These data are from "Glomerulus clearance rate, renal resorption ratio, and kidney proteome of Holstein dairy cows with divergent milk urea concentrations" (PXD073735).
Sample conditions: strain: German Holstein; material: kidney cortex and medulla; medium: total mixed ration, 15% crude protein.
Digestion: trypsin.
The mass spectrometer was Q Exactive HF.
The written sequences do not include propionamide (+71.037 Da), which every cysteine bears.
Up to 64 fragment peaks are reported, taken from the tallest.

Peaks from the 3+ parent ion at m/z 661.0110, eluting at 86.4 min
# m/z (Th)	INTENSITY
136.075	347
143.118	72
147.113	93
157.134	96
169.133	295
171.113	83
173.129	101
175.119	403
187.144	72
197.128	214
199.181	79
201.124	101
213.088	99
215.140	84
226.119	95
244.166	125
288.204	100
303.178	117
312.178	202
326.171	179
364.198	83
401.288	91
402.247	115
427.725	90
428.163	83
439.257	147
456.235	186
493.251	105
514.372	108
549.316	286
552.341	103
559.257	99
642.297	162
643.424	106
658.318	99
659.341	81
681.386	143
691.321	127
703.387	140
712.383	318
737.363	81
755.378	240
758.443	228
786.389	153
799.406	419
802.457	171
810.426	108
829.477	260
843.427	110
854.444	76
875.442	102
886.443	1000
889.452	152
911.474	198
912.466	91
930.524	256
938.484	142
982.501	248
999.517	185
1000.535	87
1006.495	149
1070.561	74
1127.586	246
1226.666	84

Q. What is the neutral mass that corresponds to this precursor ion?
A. Neutral mass: 1980.011 Da; formula: (m/z − 1.00728) × 3.

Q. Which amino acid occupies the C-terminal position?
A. R = arginine.

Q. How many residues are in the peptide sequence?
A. 18 residues in total.

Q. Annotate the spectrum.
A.
ion	m/z
y1 +R	175.119
y2 +Q	303.178
y3 +V	402.247
y4 +F	549.316
y5 +Y	712.383
y6 +S	799.406
y7 +S	886.443
y8 +I	999.517
y9 +A	1070.561
y10 +G	1127.586
y11 +V	1226.666
b2 +PV	197.128
b6	642.297
b7 +I	755.378
b8 +V	854.444
b9 +G	911.474
b10 +A	982.501
b7-18	737.363
a2	169.133
SI-28 internal	173.129
SI internal	201.124
PSCSI internal	559.257
Imm-Y	136.075

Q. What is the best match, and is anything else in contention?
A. PVPSCSIVGAISSYFVQR
Confidence: almost certain

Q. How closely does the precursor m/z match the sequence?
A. That is an error of -1.4 ppm, since the calculated m/z is 661.0119.

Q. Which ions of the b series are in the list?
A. b2, b6, b7, b8, b9 and b10.